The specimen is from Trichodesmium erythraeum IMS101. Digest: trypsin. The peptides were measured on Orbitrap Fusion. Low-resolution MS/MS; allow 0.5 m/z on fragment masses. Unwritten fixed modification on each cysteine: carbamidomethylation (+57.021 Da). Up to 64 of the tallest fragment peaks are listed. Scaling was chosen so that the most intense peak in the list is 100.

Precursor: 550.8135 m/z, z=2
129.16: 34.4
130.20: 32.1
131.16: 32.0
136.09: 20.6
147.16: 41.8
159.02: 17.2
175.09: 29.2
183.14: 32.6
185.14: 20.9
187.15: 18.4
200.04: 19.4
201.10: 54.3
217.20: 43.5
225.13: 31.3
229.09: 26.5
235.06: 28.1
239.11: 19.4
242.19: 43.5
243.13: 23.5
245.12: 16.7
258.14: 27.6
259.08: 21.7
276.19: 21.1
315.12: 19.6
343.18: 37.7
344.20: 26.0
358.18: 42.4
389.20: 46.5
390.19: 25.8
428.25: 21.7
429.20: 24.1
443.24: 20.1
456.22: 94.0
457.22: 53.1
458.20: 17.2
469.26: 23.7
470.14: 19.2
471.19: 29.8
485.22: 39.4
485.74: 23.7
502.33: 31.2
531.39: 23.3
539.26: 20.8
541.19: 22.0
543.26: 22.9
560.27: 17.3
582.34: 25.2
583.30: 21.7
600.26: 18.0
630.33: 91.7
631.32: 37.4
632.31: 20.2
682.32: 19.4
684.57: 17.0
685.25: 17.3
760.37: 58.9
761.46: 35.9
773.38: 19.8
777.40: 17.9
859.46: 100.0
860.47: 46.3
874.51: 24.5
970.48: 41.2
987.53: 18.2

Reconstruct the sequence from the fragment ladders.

From precursor m/z 550.8135 and charge 2+, the neutral mass comes to 1099.612 Da.

y ions: C-terminus first, starting mass water plus a proton (19.018):
y1 147.16: +128.14 = K/Q
y2 276.19: +129.03 = E
y3 389.20: +113.01 = L/I
y4 502.33: +113.13 = L/I
y5 631.32: +128.99 = E
y6 760.37: +129.05 = E
y7 859.46: +99.09 = V
y8 987.53: +128.07 = K/Q
Mass difference, last y ion to MH+: 113.09 = L/I

The sequence assigned to this spectrum is IQVEEILEK, and its computed mass is 1099.612 Da. The masses do not tell L from I or K from Q, so that choice is not read from the ladders.

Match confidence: confident
Marked peaks: 129.16 y1-H2O | 147.16 y1 | 225.13 b2-NH3 | 242.19 b2 | 258.14 y2-H2O | 276.19 y2 | 389.20 y3 | 502.33 y4 | 582.34 b5-NH3 | 631.32 y5 | 632.31 y5 isotope | 760.37 y6 | 761.46 y6 isotope | 859.46 y7 | 860.47 y7 isotope | 987.53 y8